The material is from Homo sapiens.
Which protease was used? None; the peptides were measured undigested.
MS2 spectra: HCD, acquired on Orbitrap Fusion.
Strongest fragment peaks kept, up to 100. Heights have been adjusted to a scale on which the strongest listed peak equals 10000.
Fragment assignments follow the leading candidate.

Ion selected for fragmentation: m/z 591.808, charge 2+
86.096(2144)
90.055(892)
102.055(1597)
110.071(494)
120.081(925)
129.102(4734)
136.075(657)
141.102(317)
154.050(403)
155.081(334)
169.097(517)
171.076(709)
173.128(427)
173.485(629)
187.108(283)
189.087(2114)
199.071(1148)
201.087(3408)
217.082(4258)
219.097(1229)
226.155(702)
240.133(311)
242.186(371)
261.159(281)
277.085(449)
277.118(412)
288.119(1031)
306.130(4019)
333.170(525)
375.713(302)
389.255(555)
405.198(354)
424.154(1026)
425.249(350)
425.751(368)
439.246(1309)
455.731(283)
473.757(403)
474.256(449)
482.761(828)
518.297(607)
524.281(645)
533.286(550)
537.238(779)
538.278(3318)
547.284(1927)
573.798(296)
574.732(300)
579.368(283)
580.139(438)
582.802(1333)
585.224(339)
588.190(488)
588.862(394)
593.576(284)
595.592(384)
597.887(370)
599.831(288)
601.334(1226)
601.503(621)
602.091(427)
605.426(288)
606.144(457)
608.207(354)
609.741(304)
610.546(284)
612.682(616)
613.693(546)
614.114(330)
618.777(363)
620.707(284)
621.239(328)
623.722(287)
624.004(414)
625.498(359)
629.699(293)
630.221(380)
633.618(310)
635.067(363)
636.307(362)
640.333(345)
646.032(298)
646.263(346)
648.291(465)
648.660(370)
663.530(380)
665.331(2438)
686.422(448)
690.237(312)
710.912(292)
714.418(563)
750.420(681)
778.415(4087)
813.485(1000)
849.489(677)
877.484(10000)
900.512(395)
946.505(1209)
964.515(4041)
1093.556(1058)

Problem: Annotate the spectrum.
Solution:
86.10  imm L/I
90.06  y1
102.06  imm E
120.08  imm F
169.10  int VS-H2O
187.11  int VS
189.09  int SE-CO
199.07  int SE-H2O
201.09  y2-H2O
217.08  int SE
219.10  y2
242.19  b2
261.16  int LF
277.09  int EM(+15.99)
277.12  int FE
288.12  y3-H2O
306.13  y3
333.17  b5^2
389.26  b3
405.20  y4
424.15  int FEM(+15.99)
439.25  b7^2
473.76  b8-H2O^2
474.26  b8-H2O^2 iso1
482.76  b8^2
518.30  b4
537.24  int LFEM(+15.99)
538.28  b9-H2O^2
547.28  b9^2
582.80  prec-H2O^2
601.33  b5-CH4SO
665.33  b5
714.42  b6-CH4SO
750.42  a6
778.42  b6
813.49  b7-CH4SO
849.49  a7
877.48  b7
900.51  b8-CH4SO
946.51  b8-H2O
964.52  b8
1093.56  b9

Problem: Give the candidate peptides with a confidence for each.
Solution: {"KLFEM(+15.99)LVSEA": 0.99}

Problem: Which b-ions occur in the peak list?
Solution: b2, b3, b4, b5, b6, b7, b8 and b9.

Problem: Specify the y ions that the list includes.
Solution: y1, y2, y3 and y4.

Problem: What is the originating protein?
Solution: FHF complex subunit HOOK-interacting protein 1B (FHIP1B, Q8N612), residues 132 to 141.

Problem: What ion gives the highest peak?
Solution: Peak at m/z 877.484, assigned b7: the first 7 residues (KLFEMLV), charge 1+.